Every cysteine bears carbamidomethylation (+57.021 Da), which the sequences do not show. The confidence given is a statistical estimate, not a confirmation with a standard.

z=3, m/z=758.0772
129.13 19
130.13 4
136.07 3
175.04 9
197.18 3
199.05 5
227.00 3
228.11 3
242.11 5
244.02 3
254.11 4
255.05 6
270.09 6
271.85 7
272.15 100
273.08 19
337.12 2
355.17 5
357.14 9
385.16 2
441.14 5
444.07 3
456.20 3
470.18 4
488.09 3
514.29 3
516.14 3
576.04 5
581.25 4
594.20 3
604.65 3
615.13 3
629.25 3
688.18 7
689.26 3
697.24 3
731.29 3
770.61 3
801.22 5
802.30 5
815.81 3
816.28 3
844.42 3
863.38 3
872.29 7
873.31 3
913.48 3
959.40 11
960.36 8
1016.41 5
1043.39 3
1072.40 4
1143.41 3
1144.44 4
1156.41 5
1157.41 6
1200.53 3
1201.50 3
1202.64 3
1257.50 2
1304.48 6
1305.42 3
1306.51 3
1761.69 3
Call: IKLDQVFDGLAISLKDEDPR (99%)
Modified residues: none
Elemental formula: C101H166N26O33
Share of listed intensity explained: 47%
Bonds covered: 12 of 19
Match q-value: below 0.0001
Organism: Trichodesmium erythraeum
Measured neutral mass: 2271.210 Da
Peak assignments:
m/z 175.04: y1
m/z 242.11: b2
m/z 254.11: y2-H2O
m/z 255.05: y2-NH3
m/z 272.15: y2
m/z 337.12: b3-H2O
m/z 355.17: b3
m/z 470.18: b4
m/z 516.14: y4
m/z 581.25: b5-NH3
m/z 697.24: b6
m/z 844.42: b7
m/z 872.29: y7
m/z 873.31: y7 isotope
m/z 959.40: y8 or b8
m/z 1016.41: b9
m/z 1072.40: y9
m/z 1143.41: y10
m/z 1200.53: b11

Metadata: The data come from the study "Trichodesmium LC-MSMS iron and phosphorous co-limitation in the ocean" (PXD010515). In terms of species, the sample is from Trichodesmium erythraeum IMS101. Experimental condition: strain: IMS101. The sample was digested using trypsin. Instrument of acquisition: Orbitrap Fusion. Fragments were measured at unit resolution, so match them within 0.5 m/z.